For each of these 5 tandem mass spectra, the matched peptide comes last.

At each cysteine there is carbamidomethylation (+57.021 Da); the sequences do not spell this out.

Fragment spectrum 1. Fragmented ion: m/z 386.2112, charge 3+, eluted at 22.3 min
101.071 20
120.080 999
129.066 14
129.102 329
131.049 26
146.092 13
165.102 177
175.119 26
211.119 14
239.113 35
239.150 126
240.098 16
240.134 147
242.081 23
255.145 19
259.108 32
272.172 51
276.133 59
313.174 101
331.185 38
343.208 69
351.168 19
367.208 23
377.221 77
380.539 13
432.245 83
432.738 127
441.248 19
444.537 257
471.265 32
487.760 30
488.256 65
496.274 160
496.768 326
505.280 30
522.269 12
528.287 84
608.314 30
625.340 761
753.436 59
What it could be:
#1 FQQKPGQAPR [near certain, 99%]
Formula: C51H81N17O14
Share of listed intensity explained: 65%
Order not fixed by the main ion series: none
Fragment matches: 101.07 immonium Q | 120.08 immonium F | 175.12 y1+ | 255.15 y2-NH3+ | 259.11 b2-NH3+ | 272.17 y2+ | 276.13 b2+ | 313.17 y6++ | 343.21 y3+ | 377.22 y7++ | 380.54 precursor-NH3+++ | 432.74 y8-NH3++ | 441.25 y8++ | 471.27 y4+ | 496.77 y9-NH3++ | 505.28 y9++ | 528.29 y5+ | 608.31 y6-NH3+ | 625.34 y6+ | 753.44 y7+

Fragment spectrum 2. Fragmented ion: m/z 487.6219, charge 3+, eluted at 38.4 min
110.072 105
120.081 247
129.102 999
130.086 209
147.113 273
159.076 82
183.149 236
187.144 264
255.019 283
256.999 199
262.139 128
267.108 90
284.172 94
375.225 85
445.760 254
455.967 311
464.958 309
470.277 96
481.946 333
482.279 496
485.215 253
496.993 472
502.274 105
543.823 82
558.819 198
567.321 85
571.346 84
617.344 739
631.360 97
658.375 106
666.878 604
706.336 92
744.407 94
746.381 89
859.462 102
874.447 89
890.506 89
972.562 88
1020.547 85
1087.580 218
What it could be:
#1 KVTLEYRPVIDK [near certain, 99%]
Formula: C67H113N17O19
Share of listed intensity explained: 49%
Order not fixed by the main ion series: T3-E5, Y6-R7, P8-V9
Fragment matches: 129.10 y1-H2O+ | 130.09 y1-NH3+ | 147.11 y1+ | 262.14 y2+ | 375.23 y3+ | 445.76 b7++ | 481.95 precursor-NH3+++ | 482.28 precursor-NH3+++ M+1 | 543.82 b9++ | 571.35 b5+ | 617.34 y10++ | 666.88 y11++ | 890.51 b7+

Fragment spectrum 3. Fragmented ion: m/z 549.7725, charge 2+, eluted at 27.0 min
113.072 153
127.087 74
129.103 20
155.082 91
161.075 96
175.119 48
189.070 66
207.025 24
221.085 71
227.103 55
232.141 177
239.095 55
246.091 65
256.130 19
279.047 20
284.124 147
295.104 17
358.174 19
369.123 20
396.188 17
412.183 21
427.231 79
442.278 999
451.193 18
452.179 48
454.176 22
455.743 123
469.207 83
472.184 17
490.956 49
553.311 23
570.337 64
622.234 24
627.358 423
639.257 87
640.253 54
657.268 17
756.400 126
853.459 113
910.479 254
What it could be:
#1 GMGPEGQPLGR [near certain, 99%]
Formula: C45H75N15O15S
Share of listed intensity explained: 82%
Order not fixed by the main ion series: G1-M2, P8-L9
Fragment matches: 127.09 internal-GP-CO | 155.08 internal-GP | 161.08 a2+ | 175.12 y1+ | 189.07 b2+ | 227.10 internal-PE | 232.14 y2+ | 246.09 b3+ | 284.12 internal-GPE | 412.18 internal-PEGQ | 427.23 y8++ | 442.28 y4+ | 454.18 b5-H2O+ | 455.74 y9++ | 472.18 b5+ | 553.31 y5-NH3+ | 570.34 y5+ | 627.36 y6+ | 639.26 b7-H2O+ | 657.27 b7+ | 756.40 y7+ | 853.46 y8+ | 910.48 y9+

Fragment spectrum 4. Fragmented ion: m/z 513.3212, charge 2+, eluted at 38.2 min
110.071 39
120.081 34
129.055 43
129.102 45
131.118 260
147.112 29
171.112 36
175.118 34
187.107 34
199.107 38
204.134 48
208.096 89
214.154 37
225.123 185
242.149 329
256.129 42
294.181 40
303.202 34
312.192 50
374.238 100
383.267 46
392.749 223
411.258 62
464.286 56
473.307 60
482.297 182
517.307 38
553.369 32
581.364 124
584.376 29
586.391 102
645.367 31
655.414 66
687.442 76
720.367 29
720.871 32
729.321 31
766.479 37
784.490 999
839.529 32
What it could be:
#1 LQPTLVAVGK [near certain, 99%]
Formula: C47H84N12O13
Share of listed intensity explained: 76%
Order not fixed by the main ion series: L1-Q2
Fragment matches: 129.10 y1-H2O+ | 147.11 y1+ | 171.11 internal-VA | 187.11 y2-NH3+ | 199.11 internal-PT | 204.13 y2+ | 214.15 a2+ | 225.12 b2-NH3+ | 242.15 b2+ | 294.18 internal-PTL-H2O | 303.20 y3+ | 312.19 internal-PTL | 374.24 y4+ | 383.27 internal-LVAV | 392.75 y8++ | 411.26 internal-PTLV | 473.31 y5+ | 482.30 internal-PTLVA | 581.36 internal-PTLVAV | 586.39 y6+ | 687.44 y7+ | 766.48 y8-H2O+ | 784.49 y8+

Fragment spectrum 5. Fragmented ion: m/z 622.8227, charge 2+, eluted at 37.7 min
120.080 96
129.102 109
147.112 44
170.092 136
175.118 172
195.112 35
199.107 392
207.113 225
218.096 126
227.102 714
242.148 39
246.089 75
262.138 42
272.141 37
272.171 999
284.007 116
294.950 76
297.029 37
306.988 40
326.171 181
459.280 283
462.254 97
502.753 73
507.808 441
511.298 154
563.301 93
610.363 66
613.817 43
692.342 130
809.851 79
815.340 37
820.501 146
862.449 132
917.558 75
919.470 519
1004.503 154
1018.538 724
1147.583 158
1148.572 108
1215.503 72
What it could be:
#1 PEVGGLETSLDK [near certain, 99%]
Formula: C53H89N13O21
Share of listed intensity explained: 46%
Order not fixed by the main ion series: G5-L6, S9-L10
Fragment matches: 129.10 y1-H2O+ | 147.11 y1+ | 199.11 a2+ | 227.10 b2+ | 262.14 y2+ | 326.17 b3+ | 462.25 y4+ | 563.30 y5+ | 613.82 precursor-H2O++ | 692.34 y6+ | 862.45 y8+ | 919.47 y9+ | 1018.54 y10+ | 1147.58 y11+

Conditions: The sample originates from Homo sapiens. The data were collected using HCD fragmentation.